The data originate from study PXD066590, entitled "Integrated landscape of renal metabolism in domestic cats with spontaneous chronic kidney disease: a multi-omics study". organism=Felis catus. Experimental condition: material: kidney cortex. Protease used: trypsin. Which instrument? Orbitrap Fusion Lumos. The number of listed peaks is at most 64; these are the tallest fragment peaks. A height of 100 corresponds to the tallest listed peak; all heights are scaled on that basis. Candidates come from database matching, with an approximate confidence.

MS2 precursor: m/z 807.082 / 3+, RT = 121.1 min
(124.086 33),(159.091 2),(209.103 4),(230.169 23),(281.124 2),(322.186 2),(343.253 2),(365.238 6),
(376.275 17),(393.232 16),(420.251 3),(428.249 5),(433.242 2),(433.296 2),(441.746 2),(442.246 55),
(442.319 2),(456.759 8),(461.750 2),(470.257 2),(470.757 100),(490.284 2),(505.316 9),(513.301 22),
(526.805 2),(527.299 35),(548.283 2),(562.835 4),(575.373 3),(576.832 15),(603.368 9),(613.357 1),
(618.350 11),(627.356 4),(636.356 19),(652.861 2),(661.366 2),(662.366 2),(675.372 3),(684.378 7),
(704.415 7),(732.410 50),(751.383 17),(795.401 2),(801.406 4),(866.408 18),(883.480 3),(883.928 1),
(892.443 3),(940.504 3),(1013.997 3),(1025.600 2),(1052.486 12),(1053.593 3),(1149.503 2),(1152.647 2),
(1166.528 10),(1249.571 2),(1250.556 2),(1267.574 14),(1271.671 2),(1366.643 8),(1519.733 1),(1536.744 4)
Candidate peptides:
1. (tmt)-YPIEHGIITNWDDMEK(tmt) 0.99
Modified residues: a TMT 6/10/11-plex tag on the N-terminus and a TMT 6/10/11-plex tag on K16 | Elemental formula: C104[13C]8H169N23[15N]2O32S | Monoisotopic mass: 2418.2295 Da | Intensity explained: 47% | Backbone bonds with an ion: 12 of 15 | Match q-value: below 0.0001 | Residues the ladder does not order: H5-I8
Assigned peaks:
- imm W, 159.091
- cleaved tag, 230.169
- a1, 365.238
- y1, 376.275
- b1, 393.232
- b2, 490.284
- y2, 505.316
- a3, 575.373
- b8²⁺, 576.832
- b3, 603.368
- y3-H2O, 618.350
- b9²⁺, 627.356
- y3, 636.356
- b10-H2O²⁺, 675.372
- b10²⁺, 684.378
- a4, 704.415
- b4, 732.410
- y4, 751.383
- p-NH3³⁺, 801.406
- y5, 866.408
- b13-NH3²⁺, 883.928
- b13²⁺, 892.443
- y15²⁺, 1013.997
- y6, 1052.486
- y7-NH3, 1149.503
- b8, 1152.647
- y7, 1166.528
- y8-H2O, 1249.571
- y8-NH3, 1250.556
- y8, 1267.574